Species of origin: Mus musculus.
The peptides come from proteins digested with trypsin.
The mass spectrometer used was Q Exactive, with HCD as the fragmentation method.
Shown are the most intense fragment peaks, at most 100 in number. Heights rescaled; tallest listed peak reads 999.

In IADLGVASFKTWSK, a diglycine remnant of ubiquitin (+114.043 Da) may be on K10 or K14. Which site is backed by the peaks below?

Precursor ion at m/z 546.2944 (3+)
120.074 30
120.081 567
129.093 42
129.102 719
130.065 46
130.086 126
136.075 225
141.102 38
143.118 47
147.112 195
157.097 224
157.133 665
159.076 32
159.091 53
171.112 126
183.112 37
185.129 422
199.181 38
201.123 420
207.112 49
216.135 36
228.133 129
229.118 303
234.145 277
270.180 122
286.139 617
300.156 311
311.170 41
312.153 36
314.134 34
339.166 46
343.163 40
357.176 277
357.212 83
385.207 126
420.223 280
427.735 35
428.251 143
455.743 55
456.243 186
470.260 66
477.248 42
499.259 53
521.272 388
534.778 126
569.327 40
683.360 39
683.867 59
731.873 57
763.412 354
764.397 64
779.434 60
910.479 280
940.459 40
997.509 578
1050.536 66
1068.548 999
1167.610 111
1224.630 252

K10 fits y2 at 234.145, y3 at 420.223 and y4 at 521.272; the alternative, K14, fails to. K10 is the site: IADLGVASFK(gg)TWSK.

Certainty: very high, 99%
Annotated peaks: 147.11 = y1, 234.15 = y2, 420.22 = y3, 521.27 = y4, 763.41 = y5, 910.48 = y6, 455.74 = y6^2+, 997.51 = y7, 499.26 = y7^2+, 1068.55 = y8, 534.78 = y8^2+, 1167.61 = y9, 1224.63 = y10, 185.13 = b2, 300.16 = b3, 470.26 = b5, 569.33 = b6, 129.10 = y1-H2O, 130.09 = y1-NH3, 216.14 = y2-H2O, 1050.54 = y8-H2O, 157.13 = a2, 143.12 = internal LG-CO, 157.10 = internal GV, 159.08 = internal AS, 171.11 = internal LG, 201.12 = internal DL-CO, 228.13 = internal GVA, 229.12 = internal DL, 270.18 = internal LGV, 286.14 = internal DLG, 357.18 = internal ADLG, 385.21 = internal DLGV, 477.25 = internal SFK(gg), 120.08 = immonium F, 159.09 = immonium W